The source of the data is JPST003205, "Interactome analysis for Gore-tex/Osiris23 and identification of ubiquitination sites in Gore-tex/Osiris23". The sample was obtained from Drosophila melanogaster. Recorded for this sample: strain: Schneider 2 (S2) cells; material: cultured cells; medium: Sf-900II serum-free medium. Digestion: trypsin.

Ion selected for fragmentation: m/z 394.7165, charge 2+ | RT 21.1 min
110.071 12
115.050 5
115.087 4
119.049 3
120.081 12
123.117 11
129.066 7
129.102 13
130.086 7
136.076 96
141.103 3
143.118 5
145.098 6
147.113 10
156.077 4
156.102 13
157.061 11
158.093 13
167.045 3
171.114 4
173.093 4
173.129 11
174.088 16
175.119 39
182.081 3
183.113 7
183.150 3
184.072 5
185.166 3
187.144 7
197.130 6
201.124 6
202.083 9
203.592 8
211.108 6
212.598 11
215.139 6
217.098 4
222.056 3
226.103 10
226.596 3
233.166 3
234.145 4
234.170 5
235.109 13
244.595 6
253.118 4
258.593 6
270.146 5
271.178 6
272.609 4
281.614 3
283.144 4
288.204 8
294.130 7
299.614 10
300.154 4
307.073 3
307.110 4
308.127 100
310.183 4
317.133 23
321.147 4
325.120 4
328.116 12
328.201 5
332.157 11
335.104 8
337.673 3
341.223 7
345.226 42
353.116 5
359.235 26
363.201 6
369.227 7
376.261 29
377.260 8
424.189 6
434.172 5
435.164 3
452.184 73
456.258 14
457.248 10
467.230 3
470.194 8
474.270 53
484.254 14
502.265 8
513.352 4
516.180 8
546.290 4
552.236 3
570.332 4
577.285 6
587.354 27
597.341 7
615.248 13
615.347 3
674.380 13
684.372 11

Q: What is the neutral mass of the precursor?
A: First m/z − 1.00728, then × 2: 787.418 Da.

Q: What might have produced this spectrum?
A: NSLEGIR (99%)

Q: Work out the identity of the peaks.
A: y1-NH3 = 158.093, a2 = 174.088, y1 = 175.119, b2-H2O = 184.072, b2 = 202.083, y2-NH3 = 271.178, y2 = 288.204, int. LEG = 300.154, y3-NH3 = 328.201, y3 = 345.226, y4-H2O = 456.258, y4-NH3 = 457.248, y4 = 474.270, y5-NH3 = 570.332, y5 = 587.354, y6 = 674.380

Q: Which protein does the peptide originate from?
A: Probable 26S proteasome non-ATPase regulatory subunit 3 (Rpn3, P25161), residues 183 to 189 (shared; other genes: 1).